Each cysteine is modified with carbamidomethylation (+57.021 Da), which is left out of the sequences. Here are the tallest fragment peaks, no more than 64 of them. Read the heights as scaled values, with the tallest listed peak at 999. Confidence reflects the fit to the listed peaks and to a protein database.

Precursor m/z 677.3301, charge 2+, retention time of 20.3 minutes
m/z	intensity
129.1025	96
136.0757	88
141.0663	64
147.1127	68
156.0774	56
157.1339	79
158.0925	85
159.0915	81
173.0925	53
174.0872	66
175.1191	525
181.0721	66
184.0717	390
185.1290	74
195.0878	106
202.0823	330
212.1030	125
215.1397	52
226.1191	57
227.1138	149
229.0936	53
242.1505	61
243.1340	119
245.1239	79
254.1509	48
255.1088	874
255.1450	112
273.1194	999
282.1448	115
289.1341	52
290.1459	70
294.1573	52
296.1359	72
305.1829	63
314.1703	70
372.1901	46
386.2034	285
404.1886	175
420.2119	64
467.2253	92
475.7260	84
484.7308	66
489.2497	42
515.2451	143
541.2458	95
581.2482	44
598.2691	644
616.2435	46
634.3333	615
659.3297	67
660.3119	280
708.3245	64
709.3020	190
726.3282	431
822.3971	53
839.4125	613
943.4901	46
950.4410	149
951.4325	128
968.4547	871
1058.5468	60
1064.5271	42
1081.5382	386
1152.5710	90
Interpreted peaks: int AI-CO (157.1339), y1-NH3 (158.0925), int TA (173.0925), a2 (174.0872), y1 (175.1191), b2-H2O (184.0717), int AI (185.1290), int GH (195.0878), b2 (202.0823), int IE-CO (215.1397), int LQ (242.1505), int IE (243.1340), a3 (245.1239), b3-H2O (255.1088), b3 (273.1194), y2 (290.1459), int AIE (314.1703), b4 (386.2034), y3 (404.1886), y7++ (420.2119), b9-NH3++ (467.2253), y8-H2O++ (475.7260), y8++ (484.7308), b5 (515.2451), y4 (541.2458), y5-NH3 (581.2482), y5 (598.2691), y6-NH3 (709.3020), y6 (726.3282), y7 (839.4125), y8-H2O (950.4410), y8-NH3 (951.4325), y8 (968.4547), y9 (1081.5382), y10 (1152.5710)
Rank 1: (+43.01)-GTAIELQGHNDR
How sure: 99%
Precursor error: +1.7 ppm
Intensity explained: 76%
From protein: WD repeat and FYVE domain-containing protein 2 (WDFY2, Q96P53)
Residues: 233-244
Protein's organism: Homo sapiens
Measured neutral mass: 1352.646 Da
Stretches of unproven order: G1-T2

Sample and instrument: Sample from Homo sapiens. Conditions of this sample: clinical group: histologically normal; time: adult; material: monocytes; extract: basic reversed-phase peptide fractionation; method: basic reversed-phase fractionation, LTQ Orbitrap Elite; fraction: 27. Enzyme: trypsin. The technique used to fragment the peptides was HCD.